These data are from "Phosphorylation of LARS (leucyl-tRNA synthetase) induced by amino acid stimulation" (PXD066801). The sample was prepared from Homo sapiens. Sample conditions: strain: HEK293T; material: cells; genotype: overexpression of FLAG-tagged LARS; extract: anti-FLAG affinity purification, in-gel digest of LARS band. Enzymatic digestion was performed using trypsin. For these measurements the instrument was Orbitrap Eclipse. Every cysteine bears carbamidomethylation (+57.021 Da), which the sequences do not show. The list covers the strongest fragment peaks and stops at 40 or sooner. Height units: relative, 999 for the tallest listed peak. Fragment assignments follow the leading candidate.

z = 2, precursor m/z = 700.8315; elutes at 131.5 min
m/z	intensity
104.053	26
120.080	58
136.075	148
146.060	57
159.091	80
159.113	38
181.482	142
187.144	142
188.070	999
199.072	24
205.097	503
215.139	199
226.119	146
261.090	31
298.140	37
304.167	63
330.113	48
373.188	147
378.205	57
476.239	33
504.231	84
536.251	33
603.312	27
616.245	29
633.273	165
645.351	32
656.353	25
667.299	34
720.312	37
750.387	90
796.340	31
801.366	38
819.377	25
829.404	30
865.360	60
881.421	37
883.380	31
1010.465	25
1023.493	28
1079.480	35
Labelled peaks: 205.097 = y1; 304.167 = y2; 215.139 = b2; 378.205 = b3; 603.312 = b5; 750.387 = b6; 881.421 = b7; 1010.465 = b8; 373.188 = y3-H2O; 633.273 = y5-H2O; 1079.480 = b9-H2O; 187.144 = a2; 226.119 = internal-PQ; 261.090 = internal-ME; 504.231 = internal-PQFM; 536.251 = internal-YPQF; 104.053 = imm. M; 120.080 = imm. F; 136.075 = imm. Y; 159.091 = imm. W
Hits:
1. TLYPQFMESVW: very strong
Modifications: none
Molecular formula: C67H93N13O18S
Precursor error: +0.2 ppm
Bonds covered: 8 of 10
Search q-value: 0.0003
From protein: Isoleucine--tRNA ligase, cytoplasmic (IARS1, P41252)
Residues: 150-160
Species: Homo sapiens
Order not fixed by the main ion series: T1-L2, P4-Q5